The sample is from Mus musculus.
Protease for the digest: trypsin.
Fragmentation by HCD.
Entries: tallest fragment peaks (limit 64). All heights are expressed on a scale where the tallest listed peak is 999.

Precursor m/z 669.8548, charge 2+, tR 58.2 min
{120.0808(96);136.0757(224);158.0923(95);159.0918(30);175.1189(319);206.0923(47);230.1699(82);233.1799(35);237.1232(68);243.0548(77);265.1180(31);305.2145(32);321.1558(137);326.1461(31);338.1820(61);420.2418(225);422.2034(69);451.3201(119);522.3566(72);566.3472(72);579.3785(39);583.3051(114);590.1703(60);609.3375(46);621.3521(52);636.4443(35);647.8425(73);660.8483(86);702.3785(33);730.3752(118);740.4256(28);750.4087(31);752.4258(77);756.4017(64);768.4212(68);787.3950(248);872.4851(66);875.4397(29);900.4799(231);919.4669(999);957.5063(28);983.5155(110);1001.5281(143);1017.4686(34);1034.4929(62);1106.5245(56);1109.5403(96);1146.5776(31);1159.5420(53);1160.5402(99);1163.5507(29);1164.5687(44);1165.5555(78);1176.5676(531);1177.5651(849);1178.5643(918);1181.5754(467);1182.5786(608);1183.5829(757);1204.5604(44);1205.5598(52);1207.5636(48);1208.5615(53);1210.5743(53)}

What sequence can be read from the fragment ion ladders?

Precursor m/z 669.8548, charge 2+, neutral mass 1337.695 Da.

y series (read from the C-terminus; start 19.018, water plus a proton):
y1 175.1189: +156.1011 = R
y2 338.1820: +163.0631 = Y
y ion 609.3375: +271.1555 = an open gap
y ion 756.4017: +147.0642 = F
y ion 919.4669: +163.0652 = Y
The whole peptide (MH+) lies 419.24 above the last y ion, matching D with the terminal +304.21

b ions: N-terminus first, starting mass one proton (1.007):
b1 420.2418: +419.2345 = D with the terminal +304.21
b2 583.3051: +163.0633 = Y
b3 730.3752: +147.0701 = F
b4 787.3950: +57.0198 = G
b5 900.4799: +113.0849 = L/I
b6 1001.5281: +101.0482 = T
The whole peptide (MH+ - H2O) lies 319.16 above the last b ion, matching a gap that fits R + Y (order open)

Spectrum assigned to (+304.21)-DYFGLTYR (calc. 1337.694 Da). The steps do not tell L from I, so the letters chosen there are not shown by the ladders.

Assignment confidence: secure, 99%
Peaks accounted for: {"y7": 919.4669, "y1": 175.1189, "b4": 787.3950, "b5": 900.4799, "b1": 420.2418, "Imm-Y": 136.0757, "b6": 1001.5281, "y2-17": 321.1558, "b3": 730.3752, "b2": 583.3051, "b6-18": 983.5155, "Imm-F": 120.0808, "y1-17": 158.0923, "precursor-18^2+": 660.8483, "y3-17": 422.2034, "a5": 872.4851, "y6": 756.4017, "y2": 338.1820, "y5": 609.3375, "a3": 702.3785, "cleaved tag": 305.2145, "b7-18": 1146.5776}